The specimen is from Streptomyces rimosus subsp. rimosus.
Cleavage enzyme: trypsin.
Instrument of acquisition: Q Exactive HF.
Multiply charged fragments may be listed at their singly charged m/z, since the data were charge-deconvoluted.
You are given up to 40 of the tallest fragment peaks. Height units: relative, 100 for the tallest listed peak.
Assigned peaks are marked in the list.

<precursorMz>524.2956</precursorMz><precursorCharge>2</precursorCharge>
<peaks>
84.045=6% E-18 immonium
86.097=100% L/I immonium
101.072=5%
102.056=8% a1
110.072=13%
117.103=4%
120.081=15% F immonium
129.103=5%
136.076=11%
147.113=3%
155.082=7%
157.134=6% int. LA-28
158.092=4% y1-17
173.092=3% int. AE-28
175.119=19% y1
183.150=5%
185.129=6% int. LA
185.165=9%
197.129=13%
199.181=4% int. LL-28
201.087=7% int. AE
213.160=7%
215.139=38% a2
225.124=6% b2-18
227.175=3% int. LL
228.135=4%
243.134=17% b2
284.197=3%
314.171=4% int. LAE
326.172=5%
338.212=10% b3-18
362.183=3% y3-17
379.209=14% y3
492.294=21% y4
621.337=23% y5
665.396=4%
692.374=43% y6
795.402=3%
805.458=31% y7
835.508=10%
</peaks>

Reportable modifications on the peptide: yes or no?
No, nothing to report.

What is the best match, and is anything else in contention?
ELLAELGFR
Match probability: 99%
Other possibilities: none

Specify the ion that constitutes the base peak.
m/z 86.097, ion L/I immonium, the immonium ion of leucine or isoleucine.

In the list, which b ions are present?
b2.

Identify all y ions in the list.
y1, y3, y4, y5, y6 and y7.